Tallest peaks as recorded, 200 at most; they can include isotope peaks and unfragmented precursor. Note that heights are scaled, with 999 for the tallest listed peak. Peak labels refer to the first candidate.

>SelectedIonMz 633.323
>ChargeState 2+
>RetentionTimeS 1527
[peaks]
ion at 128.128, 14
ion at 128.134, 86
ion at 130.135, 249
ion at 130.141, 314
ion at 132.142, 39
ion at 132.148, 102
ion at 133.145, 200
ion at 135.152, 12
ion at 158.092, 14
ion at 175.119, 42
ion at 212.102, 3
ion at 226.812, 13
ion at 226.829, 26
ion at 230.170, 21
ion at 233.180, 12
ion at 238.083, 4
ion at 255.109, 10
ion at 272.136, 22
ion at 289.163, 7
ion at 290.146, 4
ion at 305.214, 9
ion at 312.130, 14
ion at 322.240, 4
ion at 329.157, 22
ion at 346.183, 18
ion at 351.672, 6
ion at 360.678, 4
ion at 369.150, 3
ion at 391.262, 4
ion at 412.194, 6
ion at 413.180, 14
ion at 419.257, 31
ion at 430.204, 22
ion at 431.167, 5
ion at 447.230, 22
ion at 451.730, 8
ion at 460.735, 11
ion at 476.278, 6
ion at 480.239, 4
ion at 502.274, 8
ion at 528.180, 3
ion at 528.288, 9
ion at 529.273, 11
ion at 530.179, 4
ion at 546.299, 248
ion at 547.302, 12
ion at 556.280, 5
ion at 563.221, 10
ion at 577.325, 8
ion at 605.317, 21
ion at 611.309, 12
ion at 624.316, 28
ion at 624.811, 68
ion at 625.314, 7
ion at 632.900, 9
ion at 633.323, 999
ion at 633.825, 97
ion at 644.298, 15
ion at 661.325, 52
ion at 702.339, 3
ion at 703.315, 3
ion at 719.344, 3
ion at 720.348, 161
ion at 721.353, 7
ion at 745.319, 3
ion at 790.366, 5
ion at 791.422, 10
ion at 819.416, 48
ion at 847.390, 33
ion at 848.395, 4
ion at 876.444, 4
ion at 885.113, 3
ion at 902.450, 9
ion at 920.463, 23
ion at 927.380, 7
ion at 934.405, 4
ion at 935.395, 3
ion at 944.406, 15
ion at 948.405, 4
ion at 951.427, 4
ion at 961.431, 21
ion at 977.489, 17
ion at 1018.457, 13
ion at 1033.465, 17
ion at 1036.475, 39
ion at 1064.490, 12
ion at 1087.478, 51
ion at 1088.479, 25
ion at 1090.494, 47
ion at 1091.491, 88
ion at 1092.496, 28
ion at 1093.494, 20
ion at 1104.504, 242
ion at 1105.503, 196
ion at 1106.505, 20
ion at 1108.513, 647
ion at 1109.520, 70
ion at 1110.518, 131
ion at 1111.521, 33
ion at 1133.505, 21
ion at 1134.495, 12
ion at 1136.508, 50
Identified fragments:
128.128: reporter
128.134: reporter
130.135: reporter
130.141: reporter
132.142: reporter
132.148: reporter
133.145: reporter
135.152: reporter
158.092: y1-NH3
175.119: y1
272.136: y2-NH3
289.163: y2
305.214: tag ion
329.157: y3-NH3
346.183: y3
391.262: a1
419.257: b1
430.204: y4-NH3
447.230: y4
476.278: b2
528.288: y5-H2O
529.273: y5-NH3
546.299: y5
547.302: y5 isotope
577.325: a3
605.317: b3
624.316: precursor-H2O++
624.811: precursor-NH3++
625.314: precursor-NH3++ isotope
633.323: precursor++
633.825: precursor++ isotope
644.298: y6-NH3
661.325: y6
702.339: b4-H2O
703.315: b4-NH3
720.348: b4
721.353: b4 isotope
790.366: y7
791.422: a5
819.416: b5
847.390: y8
848.395: y8 isotope
902.450: b6-H2O
920.463: b6
977.489: b7
Possible identities:
  [TMTpro]-NGEDVTGNR, 0.99
Explained intensity: 60%
Backbone bonds with an ion: 8 of 8
Species: Bdellovibrio bacteriovorus
Measured neutral mass: 1264.631 Da

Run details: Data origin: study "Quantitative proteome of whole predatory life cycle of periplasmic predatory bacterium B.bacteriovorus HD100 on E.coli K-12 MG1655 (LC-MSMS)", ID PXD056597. Sample species: Bdellovibrio bacteriovorus HD100. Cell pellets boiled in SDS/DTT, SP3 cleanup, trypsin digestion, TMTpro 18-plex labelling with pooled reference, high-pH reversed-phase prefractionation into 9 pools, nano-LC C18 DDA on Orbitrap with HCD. Experimental condition: strain: HD100 and K-12 MG1655; material: cell pellet; genotype: wild type; medium: Ca/HEPES buffer. The proteins were cleaved with trypsin. Mass spectrometer used: Orbitrap Fusion Lumos.